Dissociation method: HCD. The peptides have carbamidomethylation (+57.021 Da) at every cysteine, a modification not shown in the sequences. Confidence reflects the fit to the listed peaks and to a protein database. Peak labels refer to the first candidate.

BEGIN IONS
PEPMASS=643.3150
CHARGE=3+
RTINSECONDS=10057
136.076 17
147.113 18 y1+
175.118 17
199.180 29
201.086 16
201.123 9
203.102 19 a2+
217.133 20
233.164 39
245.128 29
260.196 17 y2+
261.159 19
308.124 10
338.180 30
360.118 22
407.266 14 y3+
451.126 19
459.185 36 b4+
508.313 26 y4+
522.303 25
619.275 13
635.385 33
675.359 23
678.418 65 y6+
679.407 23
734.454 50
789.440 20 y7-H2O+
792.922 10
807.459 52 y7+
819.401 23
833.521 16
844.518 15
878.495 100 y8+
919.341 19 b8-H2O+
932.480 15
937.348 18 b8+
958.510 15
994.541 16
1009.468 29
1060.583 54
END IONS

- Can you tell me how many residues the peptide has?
  Its length is 17 residues.

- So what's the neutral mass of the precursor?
  The calculation (m/z − 1.00728) × 3 returns 1926.923 Da.

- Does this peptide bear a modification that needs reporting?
  No, nothing to report.

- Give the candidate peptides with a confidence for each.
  {"TENNFDDTIAEGITFIK": "99%"}

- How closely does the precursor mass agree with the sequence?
  Theory gives m/z 643.3143; the error is then +1.1 ppm.

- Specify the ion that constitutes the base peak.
  The m/z 878.495 peak is y8+, meaning the last 8 residues (AEGITFIK), charge 1+.